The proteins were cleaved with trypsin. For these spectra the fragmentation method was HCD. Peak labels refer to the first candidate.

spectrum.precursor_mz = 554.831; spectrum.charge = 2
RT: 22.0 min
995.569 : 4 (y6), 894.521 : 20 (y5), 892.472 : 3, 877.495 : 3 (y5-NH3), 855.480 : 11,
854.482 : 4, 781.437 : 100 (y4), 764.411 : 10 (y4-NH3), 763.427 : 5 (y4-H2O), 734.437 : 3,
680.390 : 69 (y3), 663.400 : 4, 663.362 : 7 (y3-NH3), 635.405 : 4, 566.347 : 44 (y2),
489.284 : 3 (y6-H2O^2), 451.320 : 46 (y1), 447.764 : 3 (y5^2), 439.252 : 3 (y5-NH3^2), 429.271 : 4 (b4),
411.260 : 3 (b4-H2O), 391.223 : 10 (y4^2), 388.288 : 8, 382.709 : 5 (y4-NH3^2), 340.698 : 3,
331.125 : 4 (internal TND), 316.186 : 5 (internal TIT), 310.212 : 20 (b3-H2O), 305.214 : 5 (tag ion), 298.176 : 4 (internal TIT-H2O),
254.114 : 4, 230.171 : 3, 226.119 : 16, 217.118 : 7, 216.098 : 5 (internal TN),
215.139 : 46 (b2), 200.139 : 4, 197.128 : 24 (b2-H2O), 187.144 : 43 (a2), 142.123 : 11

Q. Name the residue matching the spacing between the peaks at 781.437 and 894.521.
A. The separation is 113.084, consistent with leucine or isoleucine (L/I) at residue mass 113.084.

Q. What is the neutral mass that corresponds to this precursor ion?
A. 1107.647 Da, from (m/z − 1.00728) × 2.

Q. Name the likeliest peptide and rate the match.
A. ITITNDK[+304.2071]
Match confidence: confident, 99%